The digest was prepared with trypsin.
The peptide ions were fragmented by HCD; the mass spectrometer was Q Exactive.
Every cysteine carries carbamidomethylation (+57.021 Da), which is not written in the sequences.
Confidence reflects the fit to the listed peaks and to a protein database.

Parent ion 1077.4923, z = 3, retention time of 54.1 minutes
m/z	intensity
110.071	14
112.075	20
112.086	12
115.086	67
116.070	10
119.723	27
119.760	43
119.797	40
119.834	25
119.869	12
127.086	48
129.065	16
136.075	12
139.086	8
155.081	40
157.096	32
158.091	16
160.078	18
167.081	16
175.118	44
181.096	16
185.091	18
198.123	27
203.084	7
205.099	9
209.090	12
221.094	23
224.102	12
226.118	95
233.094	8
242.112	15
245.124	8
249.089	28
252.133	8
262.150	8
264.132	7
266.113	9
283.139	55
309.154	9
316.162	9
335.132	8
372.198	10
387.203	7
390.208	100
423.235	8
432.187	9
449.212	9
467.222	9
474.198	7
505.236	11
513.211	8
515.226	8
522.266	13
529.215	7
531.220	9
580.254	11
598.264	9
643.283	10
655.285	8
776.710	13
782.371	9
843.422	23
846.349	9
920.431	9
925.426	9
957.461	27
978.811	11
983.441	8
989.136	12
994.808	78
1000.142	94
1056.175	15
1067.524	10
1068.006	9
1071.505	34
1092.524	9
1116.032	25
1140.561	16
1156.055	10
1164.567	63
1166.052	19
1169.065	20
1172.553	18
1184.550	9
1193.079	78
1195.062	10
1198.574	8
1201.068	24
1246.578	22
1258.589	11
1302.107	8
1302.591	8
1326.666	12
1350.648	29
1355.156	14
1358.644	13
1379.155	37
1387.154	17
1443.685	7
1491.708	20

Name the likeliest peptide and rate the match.
M(+15.99)TPQGPSMGPPGYGGNPSVRPGLAQSGMDQSR (confidence 0.99)

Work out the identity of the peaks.
175.118	y1
262.150	y2
390.208	y3
505.236	y4
1092.524	y10
1246.578	y12
843.422	y16 2+
957.461	y19 2+
1067.524	y21 2+
1116.032	y22 2+
1164.567	y23 2+
1193.079	y24 2+
1258.589	y25 2+
1302.107	y26 2+
1350.648	y27 2+
1379.155	y28 2+
1491.708	y30 2+
994.808	y30 3+
249.089	b2
474.198	b4
531.220	b5
846.349	b8
158.091	y1-NH3
245.124	y2-NH3
372.198	y3-H2O
920.431	y18-NH3 2+
1156.055	y23-NH3 2+
1184.550	y24-NH3 2+
185.091	b2-CH4SO
467.222	b5-CH4SO
513.211	b5-H2O
221.094	a2
1071.505	precursor-H2O 3+
224.102	GPS-H2O internal
242.112	GPS internal
252.133	GPP internal
283.139	PQG internal
309.154	GPPG internal
335.132	GYGG internal
432.187	PGYGG internal
598.264	PQGPSM internal
112.086	imm. R-NH3
136.075	imm. Y